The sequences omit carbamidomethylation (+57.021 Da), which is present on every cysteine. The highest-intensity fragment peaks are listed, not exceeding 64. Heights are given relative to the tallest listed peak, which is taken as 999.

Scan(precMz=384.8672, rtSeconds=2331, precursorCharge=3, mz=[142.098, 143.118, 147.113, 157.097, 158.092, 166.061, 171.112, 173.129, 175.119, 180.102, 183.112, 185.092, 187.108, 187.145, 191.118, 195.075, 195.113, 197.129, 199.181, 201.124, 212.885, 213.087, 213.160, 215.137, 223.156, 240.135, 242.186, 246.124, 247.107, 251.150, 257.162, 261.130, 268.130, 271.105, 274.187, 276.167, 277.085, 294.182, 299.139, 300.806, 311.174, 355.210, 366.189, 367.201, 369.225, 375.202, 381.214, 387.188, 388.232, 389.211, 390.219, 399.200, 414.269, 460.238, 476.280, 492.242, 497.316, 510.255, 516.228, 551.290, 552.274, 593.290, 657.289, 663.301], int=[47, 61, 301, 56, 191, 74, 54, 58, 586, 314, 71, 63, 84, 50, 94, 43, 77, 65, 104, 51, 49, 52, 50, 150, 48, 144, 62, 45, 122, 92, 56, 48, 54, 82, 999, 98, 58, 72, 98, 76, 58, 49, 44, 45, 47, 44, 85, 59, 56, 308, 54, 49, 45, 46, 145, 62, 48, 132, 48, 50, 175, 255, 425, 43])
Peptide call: LKETEYN(deam)VR (firm)
Mass error: -2.2 ppm; Matched intensity: 35%; Cleavages seen: 5 of 8; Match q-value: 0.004; Source protein: Arginase-1 (Arg1, P07824); Position in protein: 40-48; Neutral mass: 1151.580 Da
Peak assignments: y1-NH3 (158.092); y1 (175.119); y3 2+ (195.113); b2 (242.186); y2-NH3 (257.162); y4-NH3 2+ (268.130); y2 (274.187); y3 (389.211); y4 (552.274); y5-H2O (663.301)

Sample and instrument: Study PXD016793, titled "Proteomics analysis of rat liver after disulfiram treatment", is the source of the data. Organism(s): Rattus norvegicus. Sample details: strain: Sprague-Dawley; material: liver; treatment: none (standard diet alone); dose: 0 mg/kg body weight; medium: standard diet; time: 12 weeks. For digestion, trypsin was used. Spectra were recorded on Q Exactive using HCD fragmentation.